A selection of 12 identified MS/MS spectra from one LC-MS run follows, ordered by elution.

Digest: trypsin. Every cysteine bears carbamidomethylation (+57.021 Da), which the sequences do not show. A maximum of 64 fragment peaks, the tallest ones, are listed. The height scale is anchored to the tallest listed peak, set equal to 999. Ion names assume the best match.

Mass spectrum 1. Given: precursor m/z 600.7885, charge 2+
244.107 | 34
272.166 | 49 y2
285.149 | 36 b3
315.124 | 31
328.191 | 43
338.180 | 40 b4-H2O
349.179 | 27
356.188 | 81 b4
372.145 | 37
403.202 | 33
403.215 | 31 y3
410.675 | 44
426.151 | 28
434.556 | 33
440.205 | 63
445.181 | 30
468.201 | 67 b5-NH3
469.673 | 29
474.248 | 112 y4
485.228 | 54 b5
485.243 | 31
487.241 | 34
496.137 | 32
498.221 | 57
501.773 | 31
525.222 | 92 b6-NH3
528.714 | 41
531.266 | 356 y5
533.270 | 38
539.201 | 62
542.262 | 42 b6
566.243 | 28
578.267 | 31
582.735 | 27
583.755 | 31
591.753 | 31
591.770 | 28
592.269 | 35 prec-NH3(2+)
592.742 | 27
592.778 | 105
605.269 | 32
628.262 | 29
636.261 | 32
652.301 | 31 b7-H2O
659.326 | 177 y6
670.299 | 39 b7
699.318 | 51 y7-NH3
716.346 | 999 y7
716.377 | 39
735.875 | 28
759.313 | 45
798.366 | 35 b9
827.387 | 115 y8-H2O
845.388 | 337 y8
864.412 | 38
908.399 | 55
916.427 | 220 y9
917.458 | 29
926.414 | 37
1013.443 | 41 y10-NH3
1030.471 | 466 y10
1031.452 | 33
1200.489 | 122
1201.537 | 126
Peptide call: GINAEGQGAMPR (0.99)

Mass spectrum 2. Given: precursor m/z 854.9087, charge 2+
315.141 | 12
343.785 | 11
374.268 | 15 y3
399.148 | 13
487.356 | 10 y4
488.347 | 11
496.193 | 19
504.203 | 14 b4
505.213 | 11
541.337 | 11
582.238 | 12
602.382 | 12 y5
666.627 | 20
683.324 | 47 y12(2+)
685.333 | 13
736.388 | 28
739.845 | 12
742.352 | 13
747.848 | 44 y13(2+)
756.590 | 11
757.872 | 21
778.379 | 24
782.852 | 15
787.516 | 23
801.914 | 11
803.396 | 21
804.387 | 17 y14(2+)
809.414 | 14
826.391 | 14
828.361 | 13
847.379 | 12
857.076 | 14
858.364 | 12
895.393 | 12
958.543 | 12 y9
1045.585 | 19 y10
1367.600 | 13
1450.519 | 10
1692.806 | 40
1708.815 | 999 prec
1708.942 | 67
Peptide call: TLECCSGDLADLKVK (0.90)

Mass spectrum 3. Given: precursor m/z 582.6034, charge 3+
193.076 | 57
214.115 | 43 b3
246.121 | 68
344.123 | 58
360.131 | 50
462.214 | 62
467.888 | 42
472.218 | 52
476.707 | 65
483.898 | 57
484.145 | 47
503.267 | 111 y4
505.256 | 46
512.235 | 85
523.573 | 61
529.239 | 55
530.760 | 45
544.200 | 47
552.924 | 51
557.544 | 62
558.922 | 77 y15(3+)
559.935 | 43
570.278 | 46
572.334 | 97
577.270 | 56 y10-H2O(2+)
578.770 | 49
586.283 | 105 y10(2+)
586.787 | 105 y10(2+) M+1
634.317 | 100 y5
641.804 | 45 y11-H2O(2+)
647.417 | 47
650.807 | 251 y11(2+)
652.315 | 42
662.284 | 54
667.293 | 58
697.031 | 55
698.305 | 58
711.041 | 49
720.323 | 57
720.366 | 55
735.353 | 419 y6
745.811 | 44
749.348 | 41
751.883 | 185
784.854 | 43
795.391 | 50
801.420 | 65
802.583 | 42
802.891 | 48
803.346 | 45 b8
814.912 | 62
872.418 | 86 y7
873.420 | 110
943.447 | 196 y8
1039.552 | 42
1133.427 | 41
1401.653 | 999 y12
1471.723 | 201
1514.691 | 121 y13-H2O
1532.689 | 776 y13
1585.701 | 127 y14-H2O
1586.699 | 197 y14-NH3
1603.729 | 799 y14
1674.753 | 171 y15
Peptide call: AAAMTEEVAHTMWAAR (0.99)

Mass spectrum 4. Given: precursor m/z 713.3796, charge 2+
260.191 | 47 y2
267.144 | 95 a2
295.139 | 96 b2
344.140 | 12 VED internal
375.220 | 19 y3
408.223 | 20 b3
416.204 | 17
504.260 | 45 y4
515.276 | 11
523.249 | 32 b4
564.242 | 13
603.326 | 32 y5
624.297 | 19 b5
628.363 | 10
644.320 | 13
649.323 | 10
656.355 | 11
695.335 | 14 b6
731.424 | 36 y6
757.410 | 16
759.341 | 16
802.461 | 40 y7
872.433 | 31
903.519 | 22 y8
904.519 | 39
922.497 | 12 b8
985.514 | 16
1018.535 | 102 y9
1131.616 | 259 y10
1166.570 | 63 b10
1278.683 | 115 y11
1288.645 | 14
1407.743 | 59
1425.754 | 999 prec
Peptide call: FFIDTAKVEDIK (0.99)

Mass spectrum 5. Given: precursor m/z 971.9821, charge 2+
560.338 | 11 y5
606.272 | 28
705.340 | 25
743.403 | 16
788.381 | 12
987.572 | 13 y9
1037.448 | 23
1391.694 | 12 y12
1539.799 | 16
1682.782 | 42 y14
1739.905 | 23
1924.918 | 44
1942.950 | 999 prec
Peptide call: IFYQEDCNLSLLDGKK (0.90)

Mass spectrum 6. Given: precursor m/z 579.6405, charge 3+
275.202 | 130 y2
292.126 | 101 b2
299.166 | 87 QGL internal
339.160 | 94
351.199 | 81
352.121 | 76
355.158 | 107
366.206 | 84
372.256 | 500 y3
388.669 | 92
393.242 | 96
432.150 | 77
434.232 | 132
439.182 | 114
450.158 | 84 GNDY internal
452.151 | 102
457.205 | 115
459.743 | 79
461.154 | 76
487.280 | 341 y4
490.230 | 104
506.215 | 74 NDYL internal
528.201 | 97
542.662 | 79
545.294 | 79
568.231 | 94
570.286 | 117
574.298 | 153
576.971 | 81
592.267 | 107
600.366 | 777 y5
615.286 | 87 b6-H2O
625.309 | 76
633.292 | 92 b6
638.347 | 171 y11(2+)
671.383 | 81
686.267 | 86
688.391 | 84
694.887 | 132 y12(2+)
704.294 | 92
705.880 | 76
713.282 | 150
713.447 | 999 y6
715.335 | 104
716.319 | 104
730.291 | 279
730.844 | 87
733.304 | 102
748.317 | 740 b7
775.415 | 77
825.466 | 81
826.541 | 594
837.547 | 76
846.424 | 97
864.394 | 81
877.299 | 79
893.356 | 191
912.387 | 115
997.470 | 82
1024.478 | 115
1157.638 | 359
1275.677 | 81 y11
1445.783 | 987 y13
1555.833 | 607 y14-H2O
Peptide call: YQGLGNDYLILDPKK (0.99)

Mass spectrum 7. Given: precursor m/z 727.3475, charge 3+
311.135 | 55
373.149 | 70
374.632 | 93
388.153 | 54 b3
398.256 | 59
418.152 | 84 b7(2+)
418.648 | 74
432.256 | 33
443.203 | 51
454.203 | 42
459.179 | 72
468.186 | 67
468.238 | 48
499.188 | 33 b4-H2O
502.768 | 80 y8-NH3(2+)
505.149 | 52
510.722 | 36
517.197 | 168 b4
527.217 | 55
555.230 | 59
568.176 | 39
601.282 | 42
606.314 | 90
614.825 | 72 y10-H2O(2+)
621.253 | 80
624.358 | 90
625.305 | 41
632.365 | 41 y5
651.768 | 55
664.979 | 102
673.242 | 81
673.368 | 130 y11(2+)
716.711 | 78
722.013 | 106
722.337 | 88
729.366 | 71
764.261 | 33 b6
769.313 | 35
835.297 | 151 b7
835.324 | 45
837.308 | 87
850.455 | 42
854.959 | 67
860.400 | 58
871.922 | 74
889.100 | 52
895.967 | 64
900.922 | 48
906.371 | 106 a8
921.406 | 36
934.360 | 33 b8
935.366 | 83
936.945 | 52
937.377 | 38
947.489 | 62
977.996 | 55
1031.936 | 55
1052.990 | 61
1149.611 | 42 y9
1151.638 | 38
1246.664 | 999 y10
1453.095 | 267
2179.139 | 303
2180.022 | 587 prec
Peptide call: HSYESCAVPQELFDEIKK (0.90)

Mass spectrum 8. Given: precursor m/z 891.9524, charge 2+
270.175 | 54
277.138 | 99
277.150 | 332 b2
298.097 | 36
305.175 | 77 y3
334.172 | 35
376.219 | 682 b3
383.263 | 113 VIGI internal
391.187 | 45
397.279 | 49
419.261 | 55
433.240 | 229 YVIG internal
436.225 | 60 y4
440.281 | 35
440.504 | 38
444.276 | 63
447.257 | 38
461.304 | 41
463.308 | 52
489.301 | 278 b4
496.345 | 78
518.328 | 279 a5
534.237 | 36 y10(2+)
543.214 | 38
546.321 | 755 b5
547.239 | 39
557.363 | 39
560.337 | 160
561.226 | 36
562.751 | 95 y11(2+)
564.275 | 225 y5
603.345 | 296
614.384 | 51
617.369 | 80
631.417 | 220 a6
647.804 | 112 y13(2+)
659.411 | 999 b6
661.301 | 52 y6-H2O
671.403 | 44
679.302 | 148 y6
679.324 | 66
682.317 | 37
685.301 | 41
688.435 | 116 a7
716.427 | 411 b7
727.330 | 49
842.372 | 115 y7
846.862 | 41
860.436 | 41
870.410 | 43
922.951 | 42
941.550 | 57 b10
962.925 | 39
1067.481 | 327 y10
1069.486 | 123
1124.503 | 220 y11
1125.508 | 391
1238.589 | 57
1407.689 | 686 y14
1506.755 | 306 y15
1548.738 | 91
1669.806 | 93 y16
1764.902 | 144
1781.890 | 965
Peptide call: IYVIGIGPGAYDQMTGK (0.99)

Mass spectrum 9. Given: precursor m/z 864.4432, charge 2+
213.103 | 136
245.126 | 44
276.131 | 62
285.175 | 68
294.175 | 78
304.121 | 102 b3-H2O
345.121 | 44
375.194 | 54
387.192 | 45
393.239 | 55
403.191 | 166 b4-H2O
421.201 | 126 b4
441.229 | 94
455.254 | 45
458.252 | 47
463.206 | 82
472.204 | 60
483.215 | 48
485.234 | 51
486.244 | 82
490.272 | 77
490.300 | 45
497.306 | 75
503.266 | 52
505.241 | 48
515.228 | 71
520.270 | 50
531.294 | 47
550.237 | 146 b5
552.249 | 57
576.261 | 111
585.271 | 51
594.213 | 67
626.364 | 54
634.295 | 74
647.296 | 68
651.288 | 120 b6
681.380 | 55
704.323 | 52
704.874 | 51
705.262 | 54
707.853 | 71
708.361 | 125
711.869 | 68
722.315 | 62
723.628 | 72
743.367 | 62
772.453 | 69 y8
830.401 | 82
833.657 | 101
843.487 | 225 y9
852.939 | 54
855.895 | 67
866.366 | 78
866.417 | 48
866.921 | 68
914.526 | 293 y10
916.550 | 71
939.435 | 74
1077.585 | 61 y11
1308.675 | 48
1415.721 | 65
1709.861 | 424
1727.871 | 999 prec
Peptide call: YGTVETYAAIVAAEAAK (0.90)

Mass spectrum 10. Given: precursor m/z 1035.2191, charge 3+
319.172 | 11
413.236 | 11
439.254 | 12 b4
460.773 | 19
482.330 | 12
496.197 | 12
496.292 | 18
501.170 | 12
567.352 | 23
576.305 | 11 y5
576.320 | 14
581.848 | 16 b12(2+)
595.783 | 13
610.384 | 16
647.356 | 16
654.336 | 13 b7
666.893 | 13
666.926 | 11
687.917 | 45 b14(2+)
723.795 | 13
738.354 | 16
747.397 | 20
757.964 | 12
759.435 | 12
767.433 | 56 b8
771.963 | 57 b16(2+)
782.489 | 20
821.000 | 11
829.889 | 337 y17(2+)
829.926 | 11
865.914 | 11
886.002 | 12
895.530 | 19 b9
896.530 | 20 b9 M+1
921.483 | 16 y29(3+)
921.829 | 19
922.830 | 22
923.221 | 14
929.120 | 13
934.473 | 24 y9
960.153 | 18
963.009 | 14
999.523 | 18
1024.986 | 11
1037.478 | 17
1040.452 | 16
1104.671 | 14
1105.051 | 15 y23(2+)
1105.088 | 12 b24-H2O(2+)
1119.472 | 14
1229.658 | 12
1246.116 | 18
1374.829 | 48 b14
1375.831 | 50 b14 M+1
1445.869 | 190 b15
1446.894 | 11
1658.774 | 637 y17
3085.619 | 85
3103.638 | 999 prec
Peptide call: LLDPSGALKPGIVLAPPEGDAGTGMVATNSVR (0.90)

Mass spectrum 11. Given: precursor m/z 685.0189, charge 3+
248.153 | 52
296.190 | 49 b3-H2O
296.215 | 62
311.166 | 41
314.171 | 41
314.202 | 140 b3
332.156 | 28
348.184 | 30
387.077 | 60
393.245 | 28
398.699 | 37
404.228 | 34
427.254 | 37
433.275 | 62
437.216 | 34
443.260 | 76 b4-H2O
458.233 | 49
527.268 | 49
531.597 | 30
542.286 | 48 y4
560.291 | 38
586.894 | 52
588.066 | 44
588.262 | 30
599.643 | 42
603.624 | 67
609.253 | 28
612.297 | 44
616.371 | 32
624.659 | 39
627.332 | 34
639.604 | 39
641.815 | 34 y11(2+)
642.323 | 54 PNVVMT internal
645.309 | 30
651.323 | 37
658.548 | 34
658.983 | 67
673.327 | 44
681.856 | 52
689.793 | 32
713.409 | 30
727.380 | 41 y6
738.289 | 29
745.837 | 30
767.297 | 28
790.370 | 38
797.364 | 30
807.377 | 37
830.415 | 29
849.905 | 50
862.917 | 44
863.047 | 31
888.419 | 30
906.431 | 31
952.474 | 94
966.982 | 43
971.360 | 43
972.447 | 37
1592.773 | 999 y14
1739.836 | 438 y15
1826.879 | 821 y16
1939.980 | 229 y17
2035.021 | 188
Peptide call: LLSFPNVVMTSHQGFFTK (0.90)

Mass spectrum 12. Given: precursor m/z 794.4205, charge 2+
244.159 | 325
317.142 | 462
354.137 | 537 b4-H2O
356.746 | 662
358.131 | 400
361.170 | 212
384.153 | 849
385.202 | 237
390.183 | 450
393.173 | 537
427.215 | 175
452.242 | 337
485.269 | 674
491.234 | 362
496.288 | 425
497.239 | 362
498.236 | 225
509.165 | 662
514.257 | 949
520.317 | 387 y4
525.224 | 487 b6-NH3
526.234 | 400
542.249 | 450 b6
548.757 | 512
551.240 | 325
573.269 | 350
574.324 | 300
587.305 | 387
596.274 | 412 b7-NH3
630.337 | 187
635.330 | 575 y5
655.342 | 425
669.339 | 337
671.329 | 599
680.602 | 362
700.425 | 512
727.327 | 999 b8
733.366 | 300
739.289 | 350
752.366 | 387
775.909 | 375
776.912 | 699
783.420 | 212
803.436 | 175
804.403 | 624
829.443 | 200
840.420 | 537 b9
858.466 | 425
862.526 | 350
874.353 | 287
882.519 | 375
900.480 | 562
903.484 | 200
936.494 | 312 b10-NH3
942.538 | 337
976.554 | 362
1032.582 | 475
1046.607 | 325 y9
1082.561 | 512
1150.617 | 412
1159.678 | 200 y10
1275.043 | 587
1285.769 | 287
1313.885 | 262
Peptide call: ANEGGLANILDYIPK (0.90)